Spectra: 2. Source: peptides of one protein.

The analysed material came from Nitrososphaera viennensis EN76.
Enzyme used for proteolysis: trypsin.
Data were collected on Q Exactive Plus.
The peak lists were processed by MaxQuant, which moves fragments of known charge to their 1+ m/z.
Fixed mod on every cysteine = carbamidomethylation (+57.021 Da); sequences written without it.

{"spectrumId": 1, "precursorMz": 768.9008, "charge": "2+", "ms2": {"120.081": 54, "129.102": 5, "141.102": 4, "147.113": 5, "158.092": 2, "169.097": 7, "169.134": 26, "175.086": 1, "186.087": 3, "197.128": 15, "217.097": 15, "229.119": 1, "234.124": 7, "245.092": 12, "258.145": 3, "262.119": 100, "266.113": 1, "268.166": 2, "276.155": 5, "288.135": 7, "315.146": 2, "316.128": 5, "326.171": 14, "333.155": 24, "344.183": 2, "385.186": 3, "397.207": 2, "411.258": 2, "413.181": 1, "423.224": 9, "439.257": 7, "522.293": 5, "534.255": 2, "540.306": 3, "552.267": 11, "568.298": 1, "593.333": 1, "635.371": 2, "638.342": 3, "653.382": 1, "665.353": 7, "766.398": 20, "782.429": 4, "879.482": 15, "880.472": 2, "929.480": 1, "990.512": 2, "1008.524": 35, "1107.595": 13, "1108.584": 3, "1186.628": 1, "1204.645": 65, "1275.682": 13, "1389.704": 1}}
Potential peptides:
  FNAPVELTIEFEK (very high)
Annotated peaks:
- Imm-F, 120.081
- y(1)-H2O, 129.102
- int AP-CO, 141.102
- y(1), 147.113
- int NA-CO, 158.092
- int AP, 169.097
- int PV-CO, 169.134
- int NA, 186.087
- int PV, 197.128
- int VE, 229.119
- a(2), 234.124
- b(2)-NH3, 245.092
- y(2)-H2O, 258.145
- b(2), 262.119
- int APV, 268.166
- y(2), 276.155
- b(3)-H2O, 315.146
- b(3)-NH3, 316.128
- int PVE, 326.171
- b(3), 333.155
- int ELT, 344.183
- int APVE, 397.207
- b(4)-NH3, 413.181
- y(3), 423.224
- int PVEL, 439.257
- y(4)-H2O, 534.255
- int PVELT, 540.306
- y(4), 552.267
- y(11) 2+, 638.342
- int PVELTI, 653.382
- y(5), 665.353
- y(6), 766.398
- y(7), 879.482
- y(8)-H2O, 990.512
- y(8), 1008.524
- y(9), 1107.595
- y(10)-H2O, 1186.628
- y(10), 1204.645
- y(11), 1275.682

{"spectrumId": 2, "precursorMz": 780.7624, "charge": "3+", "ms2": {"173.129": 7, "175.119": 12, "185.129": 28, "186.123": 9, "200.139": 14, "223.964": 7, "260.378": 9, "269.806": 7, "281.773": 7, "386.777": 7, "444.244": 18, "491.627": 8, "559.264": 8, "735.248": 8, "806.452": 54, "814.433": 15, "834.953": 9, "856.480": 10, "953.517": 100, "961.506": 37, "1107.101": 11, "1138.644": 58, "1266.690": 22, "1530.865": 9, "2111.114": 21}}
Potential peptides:
  KTVDDLAAFLQGKFGGQLLYR (very high)
Annotated peaks:
- y(1), 175.119
- int LA, 185.129
- int GK, 186.123
- b(4), 444.244
- b(5), 559.264
- y(7), 806.452
- b(8), 814.433
- y(15) 2+, 834.953
- y(8), 953.517
- b(9), 961.506
- y(10), 1138.644
- y(11), 1266.690
- y(19), 2111.114

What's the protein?
Uncharacterized protein (NVIE_015510, A0A060HKN1).

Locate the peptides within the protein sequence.
KTVDDLAAFLQGKFGGQLLYR (37-57), FNAPVELTIEFEK (86-98).

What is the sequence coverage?
28% (34 of 123 residues).